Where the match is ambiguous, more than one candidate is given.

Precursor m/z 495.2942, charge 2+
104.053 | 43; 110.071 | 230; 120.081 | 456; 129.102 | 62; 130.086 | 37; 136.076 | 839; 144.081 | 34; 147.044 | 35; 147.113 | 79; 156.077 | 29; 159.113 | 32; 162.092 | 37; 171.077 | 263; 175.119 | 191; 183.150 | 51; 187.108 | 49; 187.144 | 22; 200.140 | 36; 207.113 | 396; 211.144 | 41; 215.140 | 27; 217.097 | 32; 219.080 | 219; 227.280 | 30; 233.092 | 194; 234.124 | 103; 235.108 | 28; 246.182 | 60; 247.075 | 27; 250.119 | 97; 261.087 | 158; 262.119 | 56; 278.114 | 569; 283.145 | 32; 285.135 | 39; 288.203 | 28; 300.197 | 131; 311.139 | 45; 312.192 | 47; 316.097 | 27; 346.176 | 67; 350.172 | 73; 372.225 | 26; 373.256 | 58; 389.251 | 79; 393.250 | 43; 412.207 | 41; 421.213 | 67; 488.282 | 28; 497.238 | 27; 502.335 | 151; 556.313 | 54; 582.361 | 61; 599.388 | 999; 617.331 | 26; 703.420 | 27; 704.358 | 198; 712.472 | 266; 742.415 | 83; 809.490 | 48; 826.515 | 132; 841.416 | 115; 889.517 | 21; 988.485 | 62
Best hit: YNLPLTIR
How sure: near certain
Alternative assignments: none
Modified residues: none
Elemental formula: C46H76N12O12
Calculated mass: 988.5706 Da
Matched intensity: 52%
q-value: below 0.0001
Residues whose order the peaks leave open: none
Marked peaks: immonium Y 136.076, y(1) 175.119, internal LP-CO 183.150, internal LT-CO 187.144, internal LP 211.144, internal LT 215.140, a(2) 250.119, b(2)-NH3 261.087, b(2) 278.114, y(2) 288.203, y(5)(2+) 300.197, internal PLT 312.192, y(3)-NH3 372.225, y(3) 389.251, y(4) 502.335, y(5)-NH3 582.361, y(5) 599.388, y(6) 712.472, y(7)-NH3 809.490, y(7) 826.515

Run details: Peptides were produced with trypsin as the protease. Peptides were fragmented with HCD.